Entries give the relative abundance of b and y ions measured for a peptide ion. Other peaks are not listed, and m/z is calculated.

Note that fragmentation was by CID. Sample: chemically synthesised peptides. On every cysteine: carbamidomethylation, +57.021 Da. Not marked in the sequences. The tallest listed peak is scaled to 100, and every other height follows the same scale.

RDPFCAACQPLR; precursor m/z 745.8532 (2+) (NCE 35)
(272.135,29) = b2
(369.188,2) = b3
(385.256,7) = y3
(488.229,1) = y8++
(489.700,5) = b8++
(513.314,2) = y4
(516.257,3) = b4
(553.729,3) = b9++
(561.763,1) = y9++
(602.255,2) = b10++
(610.289,4) = y10++
(658.797,3) = b11++
(667.803,3) = y11++
(673.345,6) = y5
(676.287,4) = b5
(815.419,6) = y7
(818.361,7) = b7
(975.450,6) = y8
(978.392,5) = b8
(1106.451,19) = b9
(1122.518,2) = y9
(1203.503,2) = b10
(1219.571,100) = y10
(1316.587,11) = b11
(1334.598,8) = y11

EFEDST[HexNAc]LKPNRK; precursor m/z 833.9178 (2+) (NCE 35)
(277.118,2) = b2
(406.161,2) = b3
(417.257,2) = y3
(514.310,100) = y4
(521.188,12) = b4
(530.311,7) = y7++
(573.828,20) = y8++
(577.267,1) = b8++
(608.220,2) = b5
(625.793,1) = b9++
(631.341,23) = y9++
(642.405,27) = y5
(695.862,7) = y10++
(755.489,7) = y6
(760.865,29) = b11++
(769.396,91) = y11++
(1059.616,4) = y7
(1146.648,20) = y8
(1153.526,2) = b8
(1250.579,2) = b9
(1261.675,2) = y9

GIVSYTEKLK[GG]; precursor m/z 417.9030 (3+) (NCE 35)
(171.113,9) = b2
(261.156,3) = y1
(270.181,3) = b3
(357.213,1) = b4
(366.716,1) = y5++
(374.240,1) = y2
(448.248,5) = y6++
(491.764,17) = y7++
(496.277,4) = b9++
(502.335,1) = y3
(541.298,100) = y8++
(631.377,1) = y4
(732.425,2) = y5

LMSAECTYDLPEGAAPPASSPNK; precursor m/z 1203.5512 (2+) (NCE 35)
(358.208,2) = y3
(445.241,4) = y4
(532.244,4) = b5
(603.310,2) = y6
(692.274,2) = b6
(700.362,4) = y7
(793.322,2) = b7
(797.415,100) = y8
(807.394,2) = y16++
(868.452,27) = y9
(939.489,6) = y10
(956.385,2) = b8
(996.511,12) = y11
(1071.412,10) = b9
(1081.489,3) = y21++
(1125.553,2) = y12
(1184.496,22) = b10
(1222.606,84) = y13
(1335.690,11) = y14
(1410.592,3) = b12
(1450.717,12) = y15
(1538.650,6) = b14
(1609.687,23) = b15
(1613.781,4) = y16
(1714.828,2) = y17
(1874.859,2) = y18

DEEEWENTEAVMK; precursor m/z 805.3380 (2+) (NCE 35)
(245.077,6) = b2
(278.153,24) = y2
(374.119,13) = b3
(377.222,12) = y3
(448.259,21) = y4
(503.162,31) = b4
(554.261,3) = y9++
(577.301,16) = y5
(678.349,18) = y6
(683.303,24) = y11++
(689.241,35) = b5
(747.824,3) = y12++
(792.392,52) = y7
(818.284,17) = b6
(921.435,83) = y8
(932.327,9) = b7
(1033.375,10) = b8
(1107.514,100) = y9
(1162.417,12) = b9
(1233.454,16) = b10
(1236.557,30) = y10
(1332.523,40) = b11
(1365.599,7) = y11
(1463.563,17) = b12

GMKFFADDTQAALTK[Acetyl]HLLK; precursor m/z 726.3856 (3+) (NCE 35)
(260.197,6) = y2
(317.164,2) = b3
(341.673,3) = b6++
(373.281,3) = y3
(391.250,3) = y6++
(399.186,2) = b7++
(447.792,5) = y7++
(456.700,8) = b8++
(464.233,14) = b4
(483.311,5) = y8++
(507.223,3) = b9++
(510.340,13) = y4
(518.829,5) = y9++
(571.253,5) = b10++
(582.859,6) = y10++
(606.771,2) = b11++
(611.301,10) = b5
(633.382,16) = y11++
(642.290,14) = b12++
(680.445,13) = y5
(682.338,30) = b6
(690.896,16) = y12++
(698.832,29) = b13++
(748.409,10) = y13++
(749.356,5) = b14++
(781.493,22) = y6
(783.928,24) = y14++
(797.365,8) = b7
(834.409,2) = b15++
(857.462,63) = y15++
(894.577,19) = y7
(902.938,11) = b16++
(912.392,8) = b8
(930.996,100) = y16++
(959.480,32) = b17++
(965.614,14) = y8
(995.044,38) = y17++
(1013.440,2) = b9
(1016.022,44) = b18++
(1036.651,10) = y9
(1060.564,2) = y18++
(1141.498,3) = b10
(1212.535,2) = b11
(1265.758,3) = y11
(1283.573,2) = b12

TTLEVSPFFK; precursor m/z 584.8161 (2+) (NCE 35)
(203.103,21) = b2
(294.181,4) = y2
(316.187,6) = b3
(427.226,11) = y7++
(441.250,2) = y3
(445.229,36) = b4
(483.768,78) = y8++
(534.292,6) = y9++
(538.302,44) = y4
(544.298,31) = b5
(625.334,100) = y5
(631.330,12) = b6
(724.403,90) = y6
(853.445,72) = y7
(875.451,3) = b8
(966.529,92) = y8
(1022.519,7) = b9

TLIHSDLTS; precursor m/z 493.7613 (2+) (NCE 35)
(207.098,16) = y2
(215.139,9) = b2
(276.661,4) = b5++
(334.174,4) = b6++
(390.716,2) = b7++
(435.209,49) = y4
(441.240,100) = b8++
(443.237,7) = y8++
(465.282,26) = b4
(522.241,2) = y5
(659.299,4) = y6
(667.341,7) = b6
(772.384,19) = y7
(780.425,44) = b7
(881.473,47) = b8

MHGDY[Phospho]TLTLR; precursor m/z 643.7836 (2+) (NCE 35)
(269.107,36) = b2
(288.203,4) = y2
(326.128,3) = b3
(389.251,4) = y3
(441.155,4) = b4
(502.335,2) = y4
(509.734,2) = y8++
(556.728,1) = b9++
(578.263,44) = y9++
(603.382,7) = y5
(684.185,2) = b5
(785.232,2) = b6
(846.412,8) = y6
(898.316,3) = b7
(961.439,6) = y7
(999.364,2) = b8
(1018.461,100) = y8
(1112.448,3) = b9
(1155.519,2) = y9

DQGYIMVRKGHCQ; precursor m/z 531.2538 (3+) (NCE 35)
(244.093,11) = b2
(301.114,2) = b3
(307.107,2) = y2
(393.195,1) = y6++
(442.730,3) = y7++
(444.166,2) = y3
(464.178,2) = b4
(482.239,2) = b8++
(501.187,10) = y4
(508.250,11) = y8++
(564.792,20) = y9++
(577.262,2) = b5
(629.282,1) = y5
(643.327,4) = b11++
(646.324,11) = y10++
(674.834,100) = y11++
(723.342,7) = b12++
(738.864,5) = y12++

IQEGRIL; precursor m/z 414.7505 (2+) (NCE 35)
(132.102,2) = y1
(242.150,39) = b2
(245.186,1) = y2
(349.203,19) = b6++
(358.208,15) = y6++
(371.193,10) = b3
(401.287,1) = y3
(458.309,16) = y4
(584.315,2) = b5
(587.351,100) = y5
(697.399,3) = b6
(715.410,5) = y6

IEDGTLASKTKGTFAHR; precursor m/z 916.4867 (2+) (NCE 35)
(312.178,2) = y2
(358.161,2) = b3
(383.215,4) = y3
(458.243,1) = b9++
(516.230,2) = b5
(530.283,5) = y4
(566.815,4) = y10++
(601.325,2) = b12++
(602.333,5) = y11++
(629.314,2) = b6
(631.331,5) = y5
(658.875,4) = y12++
(688.353,38) = y6
(700.351,4) = b7
(709.399,5) = y13++
(725.383,2) = b14++
(737.910,100) = y14++
(760.901,3) = b15++
(787.383,8) = b8
(795.423,48) = y15++
(816.448,20) = y7
(829.431,3) = b16++
(859.945,5) = y16++
(917.495,1) = y8
(1016.526,7) = b10
(1045.590,20) = y9
(1132.622,40) = y10
(1144.621,11) = b11
(1201.642,2) = b12
(1203.659,29) = y11
(1302.690,3) = b13
(1316.743,6) = y12
(1449.758,3) = b14
(1520.796,3) = b15
(1657.854,9) = b16